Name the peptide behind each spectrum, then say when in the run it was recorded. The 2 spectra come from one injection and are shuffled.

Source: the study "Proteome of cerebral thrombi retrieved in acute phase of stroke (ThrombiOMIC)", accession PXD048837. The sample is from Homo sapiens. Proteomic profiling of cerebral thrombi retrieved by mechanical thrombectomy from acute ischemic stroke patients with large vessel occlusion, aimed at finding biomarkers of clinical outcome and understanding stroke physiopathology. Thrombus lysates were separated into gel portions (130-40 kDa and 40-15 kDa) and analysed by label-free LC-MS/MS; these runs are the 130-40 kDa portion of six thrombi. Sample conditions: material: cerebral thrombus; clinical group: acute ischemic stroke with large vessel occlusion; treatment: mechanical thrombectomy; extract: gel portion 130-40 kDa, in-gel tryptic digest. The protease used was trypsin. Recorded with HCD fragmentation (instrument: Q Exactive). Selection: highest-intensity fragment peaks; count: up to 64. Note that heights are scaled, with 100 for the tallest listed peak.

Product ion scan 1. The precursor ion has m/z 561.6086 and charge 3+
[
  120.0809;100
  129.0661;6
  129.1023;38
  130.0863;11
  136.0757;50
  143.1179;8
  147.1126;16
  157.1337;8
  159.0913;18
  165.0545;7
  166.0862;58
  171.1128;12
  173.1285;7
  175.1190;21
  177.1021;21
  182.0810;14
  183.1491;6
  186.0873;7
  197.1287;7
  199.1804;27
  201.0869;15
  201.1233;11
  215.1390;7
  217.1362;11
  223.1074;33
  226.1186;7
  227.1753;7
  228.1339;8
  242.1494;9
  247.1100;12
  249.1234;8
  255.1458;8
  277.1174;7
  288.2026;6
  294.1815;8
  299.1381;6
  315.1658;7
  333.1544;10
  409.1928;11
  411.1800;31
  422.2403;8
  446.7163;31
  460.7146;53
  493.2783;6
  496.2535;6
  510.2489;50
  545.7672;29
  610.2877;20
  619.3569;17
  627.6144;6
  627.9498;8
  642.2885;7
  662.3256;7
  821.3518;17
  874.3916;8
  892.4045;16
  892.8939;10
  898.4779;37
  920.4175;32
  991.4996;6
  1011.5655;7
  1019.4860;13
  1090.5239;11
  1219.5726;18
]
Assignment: DRHPEEGVVAELQGF
ID confidence: 0.99
Peak identities:
ion	m/z
Imm-F	120.0809
y1	166.0862
b8 2+	460.7146
b9 2+	510.2489
y2	223.1074
b8	920.4175
b7 2+	411.1800
b10 2+	545.7672
b11 2+	610.2877
b11	1219.5726
b7	821.3518
int. AE	201.0869
b9	1019.4860
int. VA	171.1128
b10	1090.5239
b3	409.1928
y3-H2O	333.1544
int. LQ	242.1494
int. VA-CO	143.1179
int. QG	186.0873
a9	991.4996
Eluted at 22.2 min

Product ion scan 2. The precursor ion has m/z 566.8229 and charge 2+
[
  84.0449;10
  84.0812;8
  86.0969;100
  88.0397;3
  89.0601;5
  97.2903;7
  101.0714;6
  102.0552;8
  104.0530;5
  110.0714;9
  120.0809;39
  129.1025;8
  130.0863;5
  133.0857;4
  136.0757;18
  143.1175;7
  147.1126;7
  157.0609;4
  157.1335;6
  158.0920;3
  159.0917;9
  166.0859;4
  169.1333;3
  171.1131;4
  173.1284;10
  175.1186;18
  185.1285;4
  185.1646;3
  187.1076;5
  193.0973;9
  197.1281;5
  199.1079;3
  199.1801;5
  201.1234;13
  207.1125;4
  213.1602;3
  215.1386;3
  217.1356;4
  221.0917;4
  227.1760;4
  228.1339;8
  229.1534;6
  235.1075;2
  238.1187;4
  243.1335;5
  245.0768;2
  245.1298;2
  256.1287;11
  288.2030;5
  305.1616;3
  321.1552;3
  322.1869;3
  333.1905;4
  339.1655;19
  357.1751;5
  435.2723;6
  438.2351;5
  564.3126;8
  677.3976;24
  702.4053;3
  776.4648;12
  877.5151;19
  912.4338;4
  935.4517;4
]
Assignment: [Formyl]-QVTVLELFR
ID confidence: 0.90
Peak identities:
ion	m/z
Imm-L/I	86.0969
Imm-F	120.0809
y5	677.3976
b3-H2O	339.1655
y7	877.5151
y1	175.1186
int. VT	201.1234
y6	776.4648
b2	256.1287
Imm-E-H2O	84.0449
int. VT-CO	173.1284
y4	564.3126
Imm-E	102.0552
a2	228.1339
Imm-Q	101.0714
y3	435.2723
b4-H2O	438.2351
int. LE	243.1335
b3	357.1751
b1	157.0609
b2-H2O	238.1187
y2-NH3	305.1616
y1-NH3	158.0920
y2	322.1869
int. VL-CO	185.1646
int. LE-CO	215.1386
int. VL	213.1602
Eluted at 39.6 min